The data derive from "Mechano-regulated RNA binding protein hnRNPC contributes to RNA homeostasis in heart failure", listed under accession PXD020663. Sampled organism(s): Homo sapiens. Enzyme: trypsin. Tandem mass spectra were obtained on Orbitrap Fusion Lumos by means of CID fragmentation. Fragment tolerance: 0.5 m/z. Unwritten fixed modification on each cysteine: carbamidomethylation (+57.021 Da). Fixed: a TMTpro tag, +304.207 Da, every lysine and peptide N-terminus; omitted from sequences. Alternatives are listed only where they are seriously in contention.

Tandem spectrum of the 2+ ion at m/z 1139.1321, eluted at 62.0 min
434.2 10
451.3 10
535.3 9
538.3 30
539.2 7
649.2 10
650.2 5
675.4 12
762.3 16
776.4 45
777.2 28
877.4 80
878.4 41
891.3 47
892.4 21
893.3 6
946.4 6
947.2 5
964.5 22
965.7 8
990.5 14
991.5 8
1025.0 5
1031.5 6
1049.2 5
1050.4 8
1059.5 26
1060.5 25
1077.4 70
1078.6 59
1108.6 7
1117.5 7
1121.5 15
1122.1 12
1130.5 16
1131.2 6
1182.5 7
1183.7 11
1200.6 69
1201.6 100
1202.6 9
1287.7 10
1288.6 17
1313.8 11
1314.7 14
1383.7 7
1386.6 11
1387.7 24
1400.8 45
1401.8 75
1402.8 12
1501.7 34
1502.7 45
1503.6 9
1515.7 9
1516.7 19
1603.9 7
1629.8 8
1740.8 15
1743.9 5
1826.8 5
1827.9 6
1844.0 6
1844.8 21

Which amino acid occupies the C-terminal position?
K (lysine).

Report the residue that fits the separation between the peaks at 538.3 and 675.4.
Taking the difference yields 137.1, in agreement with histidine (H), residue mass 137.1.

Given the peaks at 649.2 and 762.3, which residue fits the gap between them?
The gap comes to 113.1. The residue that fits is leucine or isoleucine (L/I), residue mass 113.1.

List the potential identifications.
1. ETNLDSLPLVDTHSK [0.99]

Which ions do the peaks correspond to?
451.3 = y1 +K | 538.3 = y2 +S | 675.4 = y3 +H | 776.4 = y4 +T | 891.3 = y5 +D | 990.5 = y6 +V | 1200.6 = y8 +PL | 1313.8 = y9 +L | 1400.8 = y10 +S | 1515.7 = y11 +D | 1844.0 = y14 +TNL | 434.2 = b1 +E | 535.3 = b2 +T | 649.2 = b3 +N | 762.3 = b4 +L | 877.4 = b5 +D | 964.5 = b6 +S | 1077.4 = b7 +L | 1287.7 = b9 +PL | 1386.6 = b10 +V | 1501.7 = b11 +D | 1182.5 = y8-H2O | 1383.7 = y10-NH3 | 946.4 = b6-H2O | 1059.5 = b7-H2O | 539.2 = y2 13C | 650.2 = b3 13C | 777.2 = y4 13C | 878.4 = b5 13C | 892.4 = y5 13C | 965.7 = b6 13C | 991.5 = y6 13C | 1078.6 = b7 13C

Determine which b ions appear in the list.
b1, b2, b3, b4, b5, b6, b7, b9, b10 and b11.

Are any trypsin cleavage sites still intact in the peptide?
Count: 0.